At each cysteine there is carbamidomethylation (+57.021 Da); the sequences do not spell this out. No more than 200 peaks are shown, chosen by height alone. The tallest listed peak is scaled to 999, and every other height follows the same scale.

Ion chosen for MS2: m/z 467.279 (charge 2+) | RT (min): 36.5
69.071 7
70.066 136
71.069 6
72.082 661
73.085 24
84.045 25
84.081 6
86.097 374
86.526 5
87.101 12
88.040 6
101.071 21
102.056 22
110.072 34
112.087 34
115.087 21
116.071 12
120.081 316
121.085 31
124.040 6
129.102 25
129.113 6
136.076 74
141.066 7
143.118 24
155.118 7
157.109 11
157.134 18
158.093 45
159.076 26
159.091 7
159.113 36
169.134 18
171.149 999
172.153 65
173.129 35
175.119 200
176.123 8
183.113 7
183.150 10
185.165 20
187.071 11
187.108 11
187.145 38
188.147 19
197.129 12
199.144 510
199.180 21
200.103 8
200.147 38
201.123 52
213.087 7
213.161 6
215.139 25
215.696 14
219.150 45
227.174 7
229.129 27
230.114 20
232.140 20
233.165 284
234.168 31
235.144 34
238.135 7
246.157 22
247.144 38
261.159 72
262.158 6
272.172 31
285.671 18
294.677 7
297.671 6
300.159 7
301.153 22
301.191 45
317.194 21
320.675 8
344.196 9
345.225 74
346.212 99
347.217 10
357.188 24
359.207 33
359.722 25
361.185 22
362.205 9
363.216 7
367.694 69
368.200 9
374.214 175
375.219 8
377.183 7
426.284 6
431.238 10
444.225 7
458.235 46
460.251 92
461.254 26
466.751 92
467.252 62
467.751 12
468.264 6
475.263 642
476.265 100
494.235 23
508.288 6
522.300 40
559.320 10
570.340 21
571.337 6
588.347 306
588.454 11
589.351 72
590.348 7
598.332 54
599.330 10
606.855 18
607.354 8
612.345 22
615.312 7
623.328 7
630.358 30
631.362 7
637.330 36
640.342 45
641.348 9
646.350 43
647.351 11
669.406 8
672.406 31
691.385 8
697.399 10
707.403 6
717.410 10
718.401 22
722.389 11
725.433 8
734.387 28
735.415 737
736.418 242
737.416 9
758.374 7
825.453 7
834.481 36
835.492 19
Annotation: 175.119 -> y1 | 232.140 -> y2 | 345.225 -> y3 | 159.076 -> b2 | 230.114 -> b3 | 377.183 -> b4 | 157.109 -> y1-H2O | 158.093 -> y1-NH3 | 426.284 -> y4-H2O | 141.066 -> b2-H2O | 72.082 -> V immonium | 86.097 -> L/I immonium | 112.087 -> R-NH3 immonium | 120.081 -> F immonium | 129.113 -> R immonium | 73.085 -> V immonium 13C | 87.101 -> L/I immonium 13C | 121.085 -> F immonium 13C | 176.123 -> y1 13C
Leading candidate: SAAFLVLGR
Conf.: 50%
Likely co-fragmented peptide: RLGAAEVAGIVGER (3+, m/z 466.60): 361.185 -> y3 | 460.251 -> y4 | 598.332 -> b6 | 630.358 -> y6 | 697.399 -> b7 | 825.453 -> b9

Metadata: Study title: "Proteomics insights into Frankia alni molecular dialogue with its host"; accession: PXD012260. Material from Frankia alni ACN14a was analysed. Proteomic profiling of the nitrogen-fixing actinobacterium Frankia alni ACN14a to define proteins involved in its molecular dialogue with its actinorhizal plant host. Sample details: strain: ACN14a. Protease: trypsin. The measurements were made on Q Exactive.